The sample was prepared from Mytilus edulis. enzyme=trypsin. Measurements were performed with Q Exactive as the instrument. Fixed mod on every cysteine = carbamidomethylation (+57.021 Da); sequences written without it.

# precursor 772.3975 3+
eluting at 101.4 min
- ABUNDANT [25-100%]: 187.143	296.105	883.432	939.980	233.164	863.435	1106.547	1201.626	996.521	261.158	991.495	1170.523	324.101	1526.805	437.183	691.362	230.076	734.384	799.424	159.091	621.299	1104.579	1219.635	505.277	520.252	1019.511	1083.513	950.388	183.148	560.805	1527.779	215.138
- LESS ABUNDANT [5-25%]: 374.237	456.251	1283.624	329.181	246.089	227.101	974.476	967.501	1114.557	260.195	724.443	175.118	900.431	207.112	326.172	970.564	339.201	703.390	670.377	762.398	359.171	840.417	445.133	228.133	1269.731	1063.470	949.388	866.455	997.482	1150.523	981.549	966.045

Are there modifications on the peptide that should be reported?
The answer is no.

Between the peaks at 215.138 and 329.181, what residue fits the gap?
The distance between the peaks is 114.043, which fits the residue mass of asparagine (N), 114.043.

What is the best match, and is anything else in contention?
1) TINMNSKPEVPLQTAWMNLK	99%

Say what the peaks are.
260.195 y2
374.237 y3
505.277 y4
691.362 y5
762.398 y6
863.435 y7
991.495 y8
1104.579 y9
1201.626 y10
1526.805 y13
215.138 b2
329.181 b3
1114.557 b10
974.476 y8-17
997.482 b9-18
1019.511 b18-18^2
187.143 a2
326.172 PEV internal
339.201 PLQ internal
359.171 INM internal
159.091 immonium W

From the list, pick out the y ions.
y2, y3, y4, y5, y6, y7, y8, y9, y10 and y13.

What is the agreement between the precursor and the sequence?
The theoretical value, m/z 772.4011, yields a relative error of -4.6 ppm.

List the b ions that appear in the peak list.
b2, b3 and b10.